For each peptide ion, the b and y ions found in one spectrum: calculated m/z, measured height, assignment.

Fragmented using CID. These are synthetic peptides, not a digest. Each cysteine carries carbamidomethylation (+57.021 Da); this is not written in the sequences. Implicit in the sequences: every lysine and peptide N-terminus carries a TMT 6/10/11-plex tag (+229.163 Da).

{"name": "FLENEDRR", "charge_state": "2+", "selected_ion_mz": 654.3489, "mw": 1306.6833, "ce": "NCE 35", "ms2": [[288.148, 1, "y4(2+)"], [331.220, 38, "y2"], [345.170, 9, "y5(2+)"], [377.239, 5, "b1"], [446.247, 10, "y3"], [490.323, 4, "b2"], [567.293, 22, "b7(2+)"], [575.290, 8, "y4"], [619.365, 20, "b3"], [689.333, 8, "y5"], [733.408, 11, "b4"], [818.375, 3, "y6"], [862.451, 17, "b5"], [931.459, 2, "y7"], [977.478, 100, "b6"], [1133.579, 60, "b7"]]}

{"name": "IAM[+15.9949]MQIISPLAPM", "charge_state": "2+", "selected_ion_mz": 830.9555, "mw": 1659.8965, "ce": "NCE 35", "ms2": [[247.111, 21, "y2"], [343.254, 7, "b1"], [414.291, 57, "b2"], [528.285, 50, "y5"], [615.317, 36, "y6"], [692.367, 7, "b4"], [728.401, 43, "y7"], [933.510, 7, "b6"], [1046.594, 64, "b7"], [1133.626, 50, "b8"], [1343.763, 14, "b10"], [1414.800, 100, "b11"]]}

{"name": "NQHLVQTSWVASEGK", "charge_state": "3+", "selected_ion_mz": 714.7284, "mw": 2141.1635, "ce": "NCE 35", "ms2": [[305.169, 2, "b3(2+)"], [344.213, 1, "b1"], [361.711, 2, "b4(2+)"], [376.276, 20, "y1"], [411.245, 3, "b5(2+)"], [433.297, 79, "y2"], [472.272, 4, "b2"], [475.274, 17, "b6(2+)"], [503.282, 4, "y7(2+)"], [525.798, 11, "b7(2+)"], [546.798, 2, "y8(2+)"], [562.340, 28, "y3"], [569.314, 19, "b8(2+)"], [609.331, 6, "b3"], [649.372, 60, "y4"], [661.351, 5, "y10(2+)"], [662.354, 40, "b9(2+)"], [720.409, 34, "y5"], [722.415, 7, "b4"], [747.407, 100, "b11(2+)"], [790.923, 32, "b12(2+)"], [819.477, 28, "y6"], [821.483, 14, "b5"], [835.957, 3, "y13(2+)"], [855.444, 95, "b13(2+)"], [883.955, 15, "b14(2+)"], [949.542, 5, "b6"], [1005.557, 9, "y7"], [1050.589, 2, "b7"], [1092.589, 5, "y8"], [1137.621, 2, "b8"], [1193.636, 2, "y9"], [1321.695, 1, "y10"]]}

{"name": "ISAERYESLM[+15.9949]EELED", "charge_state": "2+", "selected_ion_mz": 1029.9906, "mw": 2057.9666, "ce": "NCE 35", "ms2": [[630.366, 10, "b4"], [639.848, 10, "b9(2+)"], [713.366, 10, "b10(2+)"], [777.887, 19, "b11(2+)"], [786.467, 5, "b5"], [842.409, 48, "b12(2+)"], [898.951, 43, "b13(2+)"], [949.530, 14, "b6"], [963.472, 100, "b14(2+)"], [1078.573, 14, "b7"], [1278.689, 10, "b9"]]}

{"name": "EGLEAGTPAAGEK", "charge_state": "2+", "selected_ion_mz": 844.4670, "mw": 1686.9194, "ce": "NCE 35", "ms2": [[359.213, 10, "b1"], [376.276, 16, "y1"], [416.234, 10, "b2"], [505.318, 4, "y2"], [529.318, 17, "b3"], [562.340, 19, "y3"], [633.377, 14, "y4"], [658.361, 45, "b4"], [704.414, 3, "y5"], [729.398, 27, "b5"], [786.419, 20, "b6"], [801.467, 100, "y6"], [887.467, 45, "b7"], [902.514, 10, "y7"], [959.536, 32, "y8"], [984.520, 2, "b8"], [1030.573, 37, "y9"], [1055.557, 10, "b9"], [1126.594, 12, "b10"], [1159.616, 16, "y10"], [1183.616, 2, "b11"], [1272.700, 4, "y11"], [1312.658, 14, "b12"], [1329.721, 15, "y12"]]}